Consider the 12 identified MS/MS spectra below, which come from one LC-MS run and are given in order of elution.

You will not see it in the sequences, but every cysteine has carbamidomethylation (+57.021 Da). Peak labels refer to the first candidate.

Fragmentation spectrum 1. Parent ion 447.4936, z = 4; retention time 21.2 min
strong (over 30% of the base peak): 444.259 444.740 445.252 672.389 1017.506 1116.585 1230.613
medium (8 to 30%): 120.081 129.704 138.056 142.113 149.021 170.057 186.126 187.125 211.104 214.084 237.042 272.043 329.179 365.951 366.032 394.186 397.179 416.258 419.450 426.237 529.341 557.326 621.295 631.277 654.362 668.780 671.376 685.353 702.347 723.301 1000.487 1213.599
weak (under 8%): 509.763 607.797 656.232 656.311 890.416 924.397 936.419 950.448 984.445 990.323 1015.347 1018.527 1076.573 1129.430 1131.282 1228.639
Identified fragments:
444.259 b4
1230.613 y10
1017.506 y8
444.740 y7^2
1116.585 y9
1213.599 y10-NH3
1000.487 y8-NH3
329.179 y5-H2O^2
654.362 b6-NH3
671.376 b6
Sequences that fit:
1. RLSSINVENVETNRR, good, 90%
Protein match: Fructose-bisphosphate aldolase (E5676_scaffold202G001050, A0A5D3C653)

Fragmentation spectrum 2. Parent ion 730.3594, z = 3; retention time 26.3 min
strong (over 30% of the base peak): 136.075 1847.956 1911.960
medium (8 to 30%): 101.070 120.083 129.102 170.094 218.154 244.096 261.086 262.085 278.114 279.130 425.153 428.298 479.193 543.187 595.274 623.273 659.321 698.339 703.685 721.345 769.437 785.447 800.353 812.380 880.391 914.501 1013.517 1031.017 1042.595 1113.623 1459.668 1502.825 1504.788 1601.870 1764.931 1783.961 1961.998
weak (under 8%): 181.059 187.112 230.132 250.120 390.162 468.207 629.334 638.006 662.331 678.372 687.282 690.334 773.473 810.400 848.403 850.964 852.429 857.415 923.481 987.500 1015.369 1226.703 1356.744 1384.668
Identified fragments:
136.075 imm Y
1847.956 y16-CH4SO
1911.960 y16
129.102 y1-H2O
1601.870 y14
278.114 b2
1764.931 y15
1113.623 y10
425.153 b3
261.086 b2-NH3
914.501 y8
1013.517 y17^2
1042.595 y9
262.085 int(NM[+15.9949])
218.154 y2
785.447 y7
1961.998 y17-CH4SO
250.120 a2
1226.703 y11
678.372 y12^2
687.282 b5
Sequences that fit:
1. YNM[+15.9949]YVM[+15.9949]EIAKEDKNPLAK, firm, 99%
Protein match: mannosyl-glycoprotein endo-beta-N-acetylglucosaminidase (E5676_scaffold529G00270, A0A5A7SX49)

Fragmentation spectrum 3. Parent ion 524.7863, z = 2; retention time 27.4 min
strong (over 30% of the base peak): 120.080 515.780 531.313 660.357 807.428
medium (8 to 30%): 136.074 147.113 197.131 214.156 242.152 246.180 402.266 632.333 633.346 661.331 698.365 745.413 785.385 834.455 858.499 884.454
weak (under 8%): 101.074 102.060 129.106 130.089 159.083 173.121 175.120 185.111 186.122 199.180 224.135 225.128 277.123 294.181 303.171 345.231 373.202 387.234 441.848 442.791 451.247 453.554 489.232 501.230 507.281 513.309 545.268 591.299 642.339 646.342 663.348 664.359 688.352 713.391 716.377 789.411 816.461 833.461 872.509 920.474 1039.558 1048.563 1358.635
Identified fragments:
515.780 parent-H2O^2
807.428 y7
120.080 imm F
531.313 y5
660.357 y6
785.385 b7-H2O
214.156 a2
402.266 y4
884.454 b8-H2O
246.180 y2
242.152 b2
147.113 y1
642.339 y6-H2O
1048.563 parent
501.230 b4-NH3
789.411 y7-H2O
130.089 y1-NH3
513.309 y5-H2O
Sequences that fit:
1. QLFEEGVVK, firm, 99%

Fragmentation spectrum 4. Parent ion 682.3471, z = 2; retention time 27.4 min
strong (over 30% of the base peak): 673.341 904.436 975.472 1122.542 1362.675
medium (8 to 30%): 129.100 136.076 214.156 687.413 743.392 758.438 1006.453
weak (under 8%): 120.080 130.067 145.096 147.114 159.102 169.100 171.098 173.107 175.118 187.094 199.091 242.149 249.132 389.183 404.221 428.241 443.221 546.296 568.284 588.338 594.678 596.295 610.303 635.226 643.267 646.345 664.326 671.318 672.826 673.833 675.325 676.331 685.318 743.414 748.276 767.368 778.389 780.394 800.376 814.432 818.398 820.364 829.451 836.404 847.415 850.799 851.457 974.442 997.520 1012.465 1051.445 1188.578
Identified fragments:
673.341 parent-H2O^2
975.472 y10
1122.542 y11
904.436 y9
214.156 a2
129.100 y1-H2O
120.080 imm F
671.318 b7-H2O
847.415 y8
242.149 b2
147.114 y1
673.833 parent-NH3^2
Sequences that fit:
1. QLFAGGDENALTK, good, 90%
Protein match: Protein SIEVE ELEMENT OCCLUSION B (E6C27_scaffold501G001880, A0A5A7V141)

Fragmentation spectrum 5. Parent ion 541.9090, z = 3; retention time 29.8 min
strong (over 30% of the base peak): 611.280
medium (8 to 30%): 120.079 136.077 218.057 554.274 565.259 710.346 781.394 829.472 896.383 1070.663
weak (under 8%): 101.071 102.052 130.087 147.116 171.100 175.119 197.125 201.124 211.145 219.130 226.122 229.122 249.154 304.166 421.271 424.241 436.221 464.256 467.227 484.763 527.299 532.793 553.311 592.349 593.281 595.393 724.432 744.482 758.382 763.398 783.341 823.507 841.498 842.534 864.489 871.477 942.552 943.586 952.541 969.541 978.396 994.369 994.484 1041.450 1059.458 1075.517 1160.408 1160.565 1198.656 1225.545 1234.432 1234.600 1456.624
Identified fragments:
611.280 y5
710.346 y6
120.079 imm F
781.394 y7
136.077 imm Y
218.057 b2
467.227 y3
304.166 y2
175.119 y1
1059.458 y9
1041.450 y9-H2O
Sequences that fit:
1. GCVFTYDAVGSYER, firm, 99%
Protein match: Proteasome subunit beta (E5676_scaffold434G003970, A0A5D3D235)

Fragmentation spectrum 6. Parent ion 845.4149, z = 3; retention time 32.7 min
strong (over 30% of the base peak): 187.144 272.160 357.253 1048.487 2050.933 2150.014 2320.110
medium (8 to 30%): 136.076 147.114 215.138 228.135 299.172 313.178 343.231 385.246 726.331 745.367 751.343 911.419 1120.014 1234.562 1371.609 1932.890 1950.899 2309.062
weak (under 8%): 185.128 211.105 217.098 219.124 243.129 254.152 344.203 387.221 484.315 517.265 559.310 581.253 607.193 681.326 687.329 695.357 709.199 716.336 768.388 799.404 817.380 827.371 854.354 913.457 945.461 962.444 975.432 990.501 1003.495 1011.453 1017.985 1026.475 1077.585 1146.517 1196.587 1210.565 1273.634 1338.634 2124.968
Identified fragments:
187.144 a2
2320.110 y21
2050.933 y18
2150.014 y19
272.160 b3
1048.487 y10
357.253 a4
1234.562 y11
1371.609 y12
215.138 b2
385.246 b4
343.231 y3
745.367 y7
1932.890 y17-NH3
136.076 imm Y
911.419 y16^2
147.114 y1
484.315 b5
254.152 b3-H2O
559.310 y5
975.432 y17^2
817.380 y14^2
Sequences that fit:
1. TLGLVTQTSVYHWSTDGESEPVK, firm, 99%
Protein match: Clathrin heavy chain (E6C27_scaffold43052G001840, A0A5A7UJ54)

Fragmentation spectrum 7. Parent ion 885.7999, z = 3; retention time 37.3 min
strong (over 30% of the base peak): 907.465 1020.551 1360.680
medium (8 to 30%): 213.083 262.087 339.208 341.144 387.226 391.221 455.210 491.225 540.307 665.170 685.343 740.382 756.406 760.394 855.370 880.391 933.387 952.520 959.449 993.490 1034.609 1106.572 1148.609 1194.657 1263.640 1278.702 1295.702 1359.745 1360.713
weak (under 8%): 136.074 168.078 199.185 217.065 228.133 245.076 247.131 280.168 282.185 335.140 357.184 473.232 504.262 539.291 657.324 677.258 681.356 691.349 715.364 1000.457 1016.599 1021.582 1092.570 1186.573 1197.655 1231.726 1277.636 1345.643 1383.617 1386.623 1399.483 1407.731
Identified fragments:
1360.680 y13
907.465 y8
1020.551 y9
1295.702 b12
1148.609 y11
756.406 b7
760.394 y7
341.144 int(PDGA)
262.087 b2
1194.657 b11
1263.640 y12
952.520 b9
1197.655 y23^2
1092.570 y21^2
Sequences that fit:
1. M[+15.9949]NPIGKVPVLETPDGAIFESNAIAR, good, 90%
Protein match: Elongation factor 1-gamma-like (E5676_scaffold18G001000, A0A5A7UZA7)

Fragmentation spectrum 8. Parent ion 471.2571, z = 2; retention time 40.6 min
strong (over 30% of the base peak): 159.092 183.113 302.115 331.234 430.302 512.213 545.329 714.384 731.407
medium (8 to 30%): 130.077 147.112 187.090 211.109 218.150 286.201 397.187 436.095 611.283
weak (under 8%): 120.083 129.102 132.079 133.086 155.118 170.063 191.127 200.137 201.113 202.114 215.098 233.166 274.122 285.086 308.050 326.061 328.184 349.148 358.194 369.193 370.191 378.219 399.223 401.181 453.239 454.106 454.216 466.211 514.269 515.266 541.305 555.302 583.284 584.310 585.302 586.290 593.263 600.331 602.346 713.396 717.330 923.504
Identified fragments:
545.329 y5
731.407 y6
159.092 imm W
714.384 y6-NH3
331.234 y3
183.113 a2
430.302 y4
512.213 b4
302.115 int(WD)
218.150 y2
147.112 y1
611.283 b5
397.187 b3
211.109 b2
583.284 a5
328.184 int(DVL)
129.102 y1-H2O
401.181 int(VWD)
399.223 int(DVLA)
200.137 y2-H2O
369.193 a3
713.396 y6-H2O
514.269 int(WDVL)
Sequences that fit:
1. [-17.0265]-QVWDVLAK, firm, 99%
Protein match: T4.5 (E5676_scaffold106G001120, A0A5D3CLI6)

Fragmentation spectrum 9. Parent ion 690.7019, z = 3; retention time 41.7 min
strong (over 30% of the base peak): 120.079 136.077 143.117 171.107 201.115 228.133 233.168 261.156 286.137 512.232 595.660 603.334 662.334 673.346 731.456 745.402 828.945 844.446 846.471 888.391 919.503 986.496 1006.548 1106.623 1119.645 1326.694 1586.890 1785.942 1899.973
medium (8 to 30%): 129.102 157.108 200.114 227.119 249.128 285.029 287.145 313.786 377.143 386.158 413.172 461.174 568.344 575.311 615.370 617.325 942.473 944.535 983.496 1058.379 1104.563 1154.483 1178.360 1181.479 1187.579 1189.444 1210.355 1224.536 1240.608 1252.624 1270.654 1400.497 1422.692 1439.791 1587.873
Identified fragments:
1326.694 y13
1106.623 y11
136.077 imm Y
286.137 b3
143.117 a2
120.079 imm F
603.334 y7
846.471 y9
844.446 y16^2
1899.973 y18
129.102 y1-H2O
1439.791 y14
1252.624 y12-NH3
Sequences that fit:
1. VADPTFLGYFIDKGVSAAAK, good, 90%
Protein match: UDP-N-acetylglucosamine diphosphorylase 2-like (E6C27_scaffold120G00340, A0A5A7UD70)

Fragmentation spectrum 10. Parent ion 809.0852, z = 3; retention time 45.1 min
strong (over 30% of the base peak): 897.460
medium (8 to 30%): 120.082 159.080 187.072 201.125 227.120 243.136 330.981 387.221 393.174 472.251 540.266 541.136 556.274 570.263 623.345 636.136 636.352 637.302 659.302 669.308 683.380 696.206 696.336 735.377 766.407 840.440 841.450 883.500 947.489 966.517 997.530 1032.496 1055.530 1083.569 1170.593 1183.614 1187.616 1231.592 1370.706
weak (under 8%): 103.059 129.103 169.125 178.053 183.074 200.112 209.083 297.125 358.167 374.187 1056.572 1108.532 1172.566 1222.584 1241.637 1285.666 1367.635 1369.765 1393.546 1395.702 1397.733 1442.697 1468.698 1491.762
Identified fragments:
897.460 y8
840.440 y7
201.125 b2
683.380 int(PDPIFL)
636.352 y5
120.082 imm F
1083.569 y10
623.345 b6
883.500 b8
1055.530 y20-H2O^2
1170.593 y11
1241.637 y12
Sequences that fit:
1. ISPDPIFLTAEASSVGGFYAINR, good, 90%
Protein match: Clathrin heavy chain (E6C27_scaffold43052G001840, A0A5A7UJ54)

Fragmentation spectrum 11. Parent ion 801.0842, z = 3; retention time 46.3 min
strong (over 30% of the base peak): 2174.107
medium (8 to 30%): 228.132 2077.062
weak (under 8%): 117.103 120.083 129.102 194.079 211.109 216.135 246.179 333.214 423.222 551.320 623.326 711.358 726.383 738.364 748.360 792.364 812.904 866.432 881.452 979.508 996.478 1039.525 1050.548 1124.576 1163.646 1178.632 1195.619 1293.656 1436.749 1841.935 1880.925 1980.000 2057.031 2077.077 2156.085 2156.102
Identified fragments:
2174.107 y20
228.132 b2
2077.062 y19
1195.619 y11
2156.085 b20
211.109 b2-NH3
996.478 y9
120.083 imm F
1124.576 y10
881.452 y8
1880.925 y17
1436.749 y13
423.222 int(PPVE)
711.358 y6
216.135 int(SK)
333.214 y3
551.320 y5
1980.000 y18
2156.102 y20-H2O
246.179 y2
Sequences that fit:
1. VQPPVESLDQLAKDGLCFASKV, firm, 99%
Protein match: monodehydroascorbate reductase (NADH) (E5676_scaffold352G003660, A0A5D3DNM4)

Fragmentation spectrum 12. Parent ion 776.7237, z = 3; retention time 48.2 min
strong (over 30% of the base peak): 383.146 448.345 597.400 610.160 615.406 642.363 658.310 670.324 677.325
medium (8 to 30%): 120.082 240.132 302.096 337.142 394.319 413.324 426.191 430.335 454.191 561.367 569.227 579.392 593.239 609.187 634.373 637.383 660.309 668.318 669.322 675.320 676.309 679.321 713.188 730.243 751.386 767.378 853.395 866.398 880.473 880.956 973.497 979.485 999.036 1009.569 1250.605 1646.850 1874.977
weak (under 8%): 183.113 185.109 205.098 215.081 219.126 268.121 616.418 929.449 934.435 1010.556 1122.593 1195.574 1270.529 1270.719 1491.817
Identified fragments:
866.398 y7
1874.977 y16
240.132 a3
973.497 y17^2
880.473 y15^2
979.485 y8
1646.850 y14
569.227 b6
454.191 b5
1250.605 b12
Sequences that fit:
1. [-17.0265]-QGVDADINGLRQVLDNLTM[+15.9949]EK, good, 90%
Protein match: Keratin, type I cytoskeletal 9 (KRT9, P35527)

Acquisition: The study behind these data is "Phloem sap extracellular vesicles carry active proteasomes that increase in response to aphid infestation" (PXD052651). The sample is from Cucumis melo var. momordica. The study characterises the proteome of extracellular vesicles isolated from melon phloem sap and asks how it changes in response to aphid infestation. Vesicle samples from aphid-infested and non-infested plants were analysed; each run holds two pooled samples, with two runs per condition. Sample conditions: material: phloem sap extracellular vesicles. The proteins had been digested by trypsin. The instrument was TripleTOF 5600.